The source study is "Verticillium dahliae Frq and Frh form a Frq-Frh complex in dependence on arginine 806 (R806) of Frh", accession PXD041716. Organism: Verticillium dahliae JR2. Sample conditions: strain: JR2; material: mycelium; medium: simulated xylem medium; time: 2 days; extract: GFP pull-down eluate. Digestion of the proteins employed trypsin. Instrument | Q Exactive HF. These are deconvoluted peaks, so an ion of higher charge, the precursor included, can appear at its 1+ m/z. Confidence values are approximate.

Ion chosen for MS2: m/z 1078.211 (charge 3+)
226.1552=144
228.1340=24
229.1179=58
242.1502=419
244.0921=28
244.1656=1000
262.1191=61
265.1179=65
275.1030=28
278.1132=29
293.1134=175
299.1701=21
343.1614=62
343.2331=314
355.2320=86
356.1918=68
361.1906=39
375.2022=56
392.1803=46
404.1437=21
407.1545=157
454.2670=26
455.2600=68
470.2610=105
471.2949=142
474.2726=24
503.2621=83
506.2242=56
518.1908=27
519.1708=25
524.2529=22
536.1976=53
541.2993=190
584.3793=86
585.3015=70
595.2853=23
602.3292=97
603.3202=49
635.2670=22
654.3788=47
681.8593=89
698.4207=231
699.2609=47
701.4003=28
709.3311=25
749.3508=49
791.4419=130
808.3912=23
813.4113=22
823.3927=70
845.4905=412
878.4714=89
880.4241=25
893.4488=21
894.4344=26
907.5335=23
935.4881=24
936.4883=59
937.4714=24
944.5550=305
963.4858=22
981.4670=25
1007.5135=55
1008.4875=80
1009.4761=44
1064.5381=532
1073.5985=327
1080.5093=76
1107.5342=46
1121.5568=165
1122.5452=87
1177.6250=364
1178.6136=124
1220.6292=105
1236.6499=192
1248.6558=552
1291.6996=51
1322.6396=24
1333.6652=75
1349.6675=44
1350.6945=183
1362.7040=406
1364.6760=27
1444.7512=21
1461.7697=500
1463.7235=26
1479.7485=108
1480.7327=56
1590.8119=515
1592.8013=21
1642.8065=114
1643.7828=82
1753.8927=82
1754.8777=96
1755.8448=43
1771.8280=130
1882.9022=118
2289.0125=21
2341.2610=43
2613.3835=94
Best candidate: [Carbamidomethyl]-AILDAIHSGELANVEYENYEVFNLQVPK
Estimated probability: 0.65
Not ruled out: anything else 0.35
Assigned peaks:
| m/z | ion |
|---|---|
| 244.17 | y2+ |
| 343.23 | y3+ |
| 471.29 | y4+ |
| 584.38 | y5+ |
| 698.42 | y6+ |
| 845.49 | y7+ |
| 944.56 | y8+ |
| 1073.60 | y9+ |
| 1236.65 | y10+ |
| 1350.69 | y11+ |
| 1479.75 | y12+ |
| 1642.81 | y13+ |
| 1771.83 | y14+ |
| 242.15 | b2+ |
| 355.23 | b3+ |
| 470.26 | b4+ |
| 541.30 | b5+ |
| 654.38 | b6+ |
| 791.44 | b7+ |
| 878.47 | b8+ |
| 935.49 | b9+ |
| 1064.54 | b10+ |
| 1177.63 | b11+ |
| 1248.66 | b12+ |
| 1362.70 | b13+ |
| 681.86 | b13++ |
| 1461.77 | b14+ |
| 1590.81 | b15+ |
| 1753.89 | b16+ |
| 1882.90 | b17+ |
| 1080.51 | b19++ |
| 226.16 | y2-H2O+ |
| 454.27 | y4-NH3+ |
| 1333.67 | y11-NH3+ |
| 1444.75 | b14-NH3+ |
| 228.13 | NL internal |
| 229.12 | LD internal |
| 244.09 | EN internal |
| 262.12 | FN internal |
| 265.12 | EY-CO internal |
| 275.10 | EY-H2O internal |
| 278.11 | NY internal |
| 293.11 | EY internal |
| 299.17 | LAN internal |
| 343.16 | NVE internal |
| 356.19 | NLQ internal |
| 375.20 | FNL internal |
| 392.18 | VEY internal |
| 407.15 | YEN internal |
| 455.26 | NLQV internal |
| 474.27 | VFNL internal |
| 503.26 | FNLQ internal |
| 506.22 | NVEY internal |
| 536.20 | EYEN internal |